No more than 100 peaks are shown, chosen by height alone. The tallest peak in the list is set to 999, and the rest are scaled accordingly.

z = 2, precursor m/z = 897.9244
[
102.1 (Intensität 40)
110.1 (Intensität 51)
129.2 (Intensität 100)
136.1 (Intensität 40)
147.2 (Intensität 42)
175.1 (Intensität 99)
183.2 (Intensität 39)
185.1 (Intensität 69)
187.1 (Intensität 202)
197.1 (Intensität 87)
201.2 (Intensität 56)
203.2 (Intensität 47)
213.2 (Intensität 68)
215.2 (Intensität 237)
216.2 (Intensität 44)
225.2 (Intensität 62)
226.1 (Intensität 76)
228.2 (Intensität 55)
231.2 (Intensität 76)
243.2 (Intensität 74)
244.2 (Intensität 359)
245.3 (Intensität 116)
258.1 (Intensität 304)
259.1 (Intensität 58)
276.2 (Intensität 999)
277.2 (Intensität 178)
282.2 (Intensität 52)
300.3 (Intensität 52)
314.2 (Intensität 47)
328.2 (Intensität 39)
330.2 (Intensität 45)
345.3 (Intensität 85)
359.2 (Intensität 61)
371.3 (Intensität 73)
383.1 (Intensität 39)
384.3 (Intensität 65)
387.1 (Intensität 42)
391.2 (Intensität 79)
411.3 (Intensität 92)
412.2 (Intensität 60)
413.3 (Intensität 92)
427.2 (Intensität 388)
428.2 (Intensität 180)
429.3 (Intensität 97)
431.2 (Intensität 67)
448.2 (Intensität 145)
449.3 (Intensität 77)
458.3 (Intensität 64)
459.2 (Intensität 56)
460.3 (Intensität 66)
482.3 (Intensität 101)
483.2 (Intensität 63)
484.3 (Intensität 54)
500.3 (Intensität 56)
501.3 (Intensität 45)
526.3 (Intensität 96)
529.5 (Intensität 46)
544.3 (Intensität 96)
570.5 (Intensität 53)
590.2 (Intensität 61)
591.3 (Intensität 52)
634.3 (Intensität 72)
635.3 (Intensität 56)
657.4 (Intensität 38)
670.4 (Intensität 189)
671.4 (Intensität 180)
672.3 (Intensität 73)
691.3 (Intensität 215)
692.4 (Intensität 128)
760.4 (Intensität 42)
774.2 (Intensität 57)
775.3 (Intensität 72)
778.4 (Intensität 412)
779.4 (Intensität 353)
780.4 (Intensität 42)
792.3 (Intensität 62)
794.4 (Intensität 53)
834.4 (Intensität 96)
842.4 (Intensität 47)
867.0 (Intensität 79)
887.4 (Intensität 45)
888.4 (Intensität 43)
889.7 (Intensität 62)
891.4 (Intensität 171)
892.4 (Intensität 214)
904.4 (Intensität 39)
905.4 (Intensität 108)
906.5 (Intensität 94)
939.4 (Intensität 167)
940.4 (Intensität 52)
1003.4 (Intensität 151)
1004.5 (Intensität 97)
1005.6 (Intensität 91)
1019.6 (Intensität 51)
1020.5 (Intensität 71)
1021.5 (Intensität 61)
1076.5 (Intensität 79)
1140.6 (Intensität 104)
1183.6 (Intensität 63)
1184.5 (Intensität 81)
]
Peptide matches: {"EIGEALYDAYPDVDPK": 0.90}
Mods: none | Formula: C81H119N17O29 | Calculated mass: 1793.8360 Da | Mass error: -1.0 ppm | Cleavages seen: 10 of 15 | Order taken from the database: E1-I2, E4-A5, L6-Y7, A9-Y10, P11-D12
Peak annotations:
102.1  a1
129.2  y1-18
136.1  imm Y
147.2  y1
215.2  a2
225.2  b2-18
243.2  b2
244.2  y2
282.2  b3-18
300.3  b3
359.2  y3
411.3  b4-18
458.3  y4
482.3  b5-18
500.3  b5
670.4  y6
891.4  b8
904.4  y8
1019.6  y9

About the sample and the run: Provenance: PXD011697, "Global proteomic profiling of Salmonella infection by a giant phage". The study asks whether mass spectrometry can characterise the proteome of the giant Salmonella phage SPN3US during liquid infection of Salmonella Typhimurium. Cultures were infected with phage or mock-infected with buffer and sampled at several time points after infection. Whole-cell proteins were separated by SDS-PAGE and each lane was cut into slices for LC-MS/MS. Recorded for this sample: organism: Salmonella enterica serovar Typhimurium; material: cells; medium: M9CA medium with glucose. The digestion used trypsin. Instrument for these spectra: Orbitrap Fusion Lumos. Low-resolution MS/MS; allow 0.5 m/z on fragment masses.